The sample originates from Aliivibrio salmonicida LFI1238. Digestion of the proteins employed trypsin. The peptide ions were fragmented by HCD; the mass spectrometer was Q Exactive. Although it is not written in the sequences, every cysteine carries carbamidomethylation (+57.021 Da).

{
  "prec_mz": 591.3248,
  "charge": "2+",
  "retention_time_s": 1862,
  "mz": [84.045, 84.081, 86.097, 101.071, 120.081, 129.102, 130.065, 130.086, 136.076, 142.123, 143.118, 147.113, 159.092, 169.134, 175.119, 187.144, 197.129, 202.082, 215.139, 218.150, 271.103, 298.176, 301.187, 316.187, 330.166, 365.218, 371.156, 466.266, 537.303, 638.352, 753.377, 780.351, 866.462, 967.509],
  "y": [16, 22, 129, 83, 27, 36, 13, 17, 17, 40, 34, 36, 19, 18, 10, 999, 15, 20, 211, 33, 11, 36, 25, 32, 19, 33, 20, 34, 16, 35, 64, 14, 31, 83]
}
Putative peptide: TITLDTATFAK
Est. probability: 99%
Close rivals: none
Mods: none
Chemical formula: C53H88N12O18
Theoretical neutral mass: 1180.6340 Da
Precursor error: +0.9 ppm
Bond coverage: 9 of 10
Taxon: Aliivibrio salmonicida
Stretches of unproven order: T1-I2
Fragment ions:
* 147.113 = y1+
* 218.150 = y2+
* 365.218 = y3+
* 466.266 = y4+
* 537.303 = y5+
* 638.352 = y6+
* 753.377 = y7+
* 866.462 = y8+
* 967.509 = y9+
* 215.139 = b2+
* 316.187 = b3+
* 129.102 = y1-H2O+
* 130.086 = y1-NH3+
* 197.129 = b2-H2O+
* 298.176 = b3-H2O+
* 187.144 = a2+
* 330.166 = int(TLD)
* 84.081 = imm. K-NH3
* 86.097 = imm. L/I
* 120.081 = imm. F